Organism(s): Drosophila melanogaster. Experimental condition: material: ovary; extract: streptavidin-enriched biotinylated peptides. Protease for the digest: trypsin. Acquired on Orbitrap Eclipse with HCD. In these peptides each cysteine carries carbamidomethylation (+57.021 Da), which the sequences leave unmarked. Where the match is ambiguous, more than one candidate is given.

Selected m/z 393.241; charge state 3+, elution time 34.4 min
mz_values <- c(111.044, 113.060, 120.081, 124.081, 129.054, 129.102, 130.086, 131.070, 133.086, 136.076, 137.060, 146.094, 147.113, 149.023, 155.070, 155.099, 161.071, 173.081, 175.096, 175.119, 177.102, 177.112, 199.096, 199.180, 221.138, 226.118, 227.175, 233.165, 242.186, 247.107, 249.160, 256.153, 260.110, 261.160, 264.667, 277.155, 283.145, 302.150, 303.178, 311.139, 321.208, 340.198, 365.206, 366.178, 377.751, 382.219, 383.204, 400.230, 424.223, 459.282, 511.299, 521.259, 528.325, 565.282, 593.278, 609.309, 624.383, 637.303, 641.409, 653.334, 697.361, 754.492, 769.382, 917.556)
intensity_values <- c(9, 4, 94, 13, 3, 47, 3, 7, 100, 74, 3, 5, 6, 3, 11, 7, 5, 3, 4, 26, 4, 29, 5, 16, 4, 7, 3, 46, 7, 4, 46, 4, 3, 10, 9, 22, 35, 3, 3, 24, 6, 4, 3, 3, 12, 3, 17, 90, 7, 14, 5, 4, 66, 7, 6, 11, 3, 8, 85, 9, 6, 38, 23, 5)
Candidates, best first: {"LFYLIKPQR": "99%"}
Mods: none; Intensity explained: 68%; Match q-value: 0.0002; From protein: 5'-3' exoribonuclease 1 (pcm, Q9XZU2); Observed mass: 1176.701 Da
Ions assigned: 175.12 y(1), 303.18 y(2), 400.23 y(3), 528.33 y(4), 264.67 y(4) 2+, 641.41 y(5), 321.21 y(5) 2+, 754.49 y(6), 377.75 y(6) 2+, 917.56 y(7), 459.28 y(7) 2+, 261.16 b(2), 424.22 b(3), 382.22 y(3)-H2O, 383.20 y(3)-NH3, 511.30 y(4)-NH3, 256.15 y(4)-NH3 2+, 624.38 y(5)-NH3, 233.17 a(2), 199.18 internal LI-CO, 226.12 internal PQ, 227.18 internal LI, 242.19 internal IK, 249.16 internal YL-CO, 277.16 internal YL, 283.15 internal FY-CO, 311.14 internal FY, 120.08 F immonium, 136.08 Y immonium